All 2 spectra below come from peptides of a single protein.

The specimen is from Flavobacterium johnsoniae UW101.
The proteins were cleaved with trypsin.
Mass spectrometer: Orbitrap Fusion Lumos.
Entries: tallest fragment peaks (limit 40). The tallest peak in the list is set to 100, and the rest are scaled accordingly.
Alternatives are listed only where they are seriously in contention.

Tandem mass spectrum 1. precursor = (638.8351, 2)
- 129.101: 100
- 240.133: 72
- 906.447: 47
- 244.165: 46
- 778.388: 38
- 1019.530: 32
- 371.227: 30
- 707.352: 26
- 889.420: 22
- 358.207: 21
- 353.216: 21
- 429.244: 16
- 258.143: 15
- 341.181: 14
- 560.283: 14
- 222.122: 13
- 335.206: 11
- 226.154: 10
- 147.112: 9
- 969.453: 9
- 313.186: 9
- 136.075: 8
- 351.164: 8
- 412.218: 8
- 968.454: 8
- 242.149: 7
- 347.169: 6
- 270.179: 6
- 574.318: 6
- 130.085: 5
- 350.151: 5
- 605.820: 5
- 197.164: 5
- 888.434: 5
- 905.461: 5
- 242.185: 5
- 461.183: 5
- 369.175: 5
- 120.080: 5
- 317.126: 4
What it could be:
1. EKIQAFMANPK [99%]
Annotation:
- 129.101: 100 "y1-H2O+"
- 240.133: 72 "b2-H2O+"
- 906.447: 47 "y8+"
- 244.165: 46 "y2+"
- 778.388: 38 "y7+"
- 1019.530: 32 "y9+"
- 371.227: 30 "b3+"
- 707.352: 26 "y6+"
- 889.420: 22 "y8-NH3+"
- 358.207: 21 "y3+"
- 353.216: 21 "b3-H2O+"
- 429.244: 16 "y4+"
- 258.143: 15 "b2+"
- 341.181: 14 "y3-NH3+"
- 560.283: 14 "y5+"
- 222.122: 13 "?"
- 335.206: 11 "?"
- 226.154: 10 "y2-H2O+"
- 147.112: 9 "y1+"
- 969.453: 9 "?"
- 313.186: 9 "IQA internal"
- 136.075: 8 "?"
- 351.164: 8 "?"
- 412.218: 8 "y4-NH3+"
- 968.454: 8 "?"
- 242.149: 7 "IQ internal"
- 347.169: 6 "QAF internal"
- 270.179: 6 "?"
- 574.318: 6 "y10++"
- 130.085: 5 "y1-NH3+"
- 350.151: 5 "AFM internal"
- 605.820: 5 "?"
- 197.164: 5 "?"
- 888.434: 5 "?"
- 905.461: 5 "?"
- 242.185: 5 "KI internal"
- 461.183: 5 "?"
- 369.175: 5 "?"
- 120.080: 5 "imm. F"
- 317.126: 4 "MAN internal"

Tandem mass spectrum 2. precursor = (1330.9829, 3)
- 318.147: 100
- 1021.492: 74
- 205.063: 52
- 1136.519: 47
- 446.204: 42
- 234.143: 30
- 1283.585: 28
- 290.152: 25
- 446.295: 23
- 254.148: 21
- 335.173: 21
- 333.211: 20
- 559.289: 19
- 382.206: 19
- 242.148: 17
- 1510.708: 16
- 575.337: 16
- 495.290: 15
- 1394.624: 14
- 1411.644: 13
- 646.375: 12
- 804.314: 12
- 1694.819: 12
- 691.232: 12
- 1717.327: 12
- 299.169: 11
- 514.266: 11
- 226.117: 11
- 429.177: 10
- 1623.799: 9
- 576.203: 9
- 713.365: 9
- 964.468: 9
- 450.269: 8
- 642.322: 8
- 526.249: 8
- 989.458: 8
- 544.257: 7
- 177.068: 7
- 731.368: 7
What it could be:
1. M[+15.9949]GLQLTAEEIYSINHHSLKDAIVQFN[+0.9840]GGC[+57.0215]TAEIVSK [98%]
Annotation:
- 318.147: 100 "b3+"
- 1021.492: 74 "y10+"
- 205.063: 52 "b2+"
- 1136.519: 47 "y11+"
- 446.204: 42 "b4+"
- 234.143: 30 "y2+"
- 1283.585: 28 "y12+"
- 290.152: 25 "a3+"
- 446.295: 23 "y4+"
- 254.148: 21 "b3-CH4SO+"
- 335.173: 21 "?"
- 333.211: 20 "y3+"
- 559.289: 19 "b5+"
- 382.206: 19 "b4-CH4SO+"
- 242.148: 17 "LQ internal"
- 1510.708: 16 "y14+"
- 575.337: 16 "y5+"
- 495.290: 15 "b5-CH4SO+"
- 1394.624: 14 "y13-NH3+"
- 1411.644: 13 "y13+"
- 646.375: 12 "y6+"
- 804.314: 12 "?"
- 1694.819: 12 "y16+"
- 691.232: 12 "?"
- 1717.327: 12 "?"
- 299.169: 11 "GLQ internal"
- 514.266: 11 "?"
- 226.117: 11 "?"
- 429.177: 10 "b4-NH3+"
- 1623.799: 9 "y15+"
- 576.203: 9 "?"
- 713.365: 9 "b7-H2O+"
- 964.468: 9 "y9+"
- 450.269: 8 "?"
- 642.322: 8 "b6-H2O+"
- 526.249: 8 "?"
- 989.458: 8 "b9+"
- 544.257: 7 "?"
- 177.068: 7 "a2+"
- 731.368: 7 "b7+"

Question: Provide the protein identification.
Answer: Dipeptidyl-peptidase (Fjoh_0416, A5FMW8).

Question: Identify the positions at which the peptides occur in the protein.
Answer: MGLQLTAEEIYSINHHSLKDAIVQFNGGCTAEIVSK (40-75), EKIQAFMANPK (497-507).

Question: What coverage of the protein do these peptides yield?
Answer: 47 of 714 residues; coverage 7%.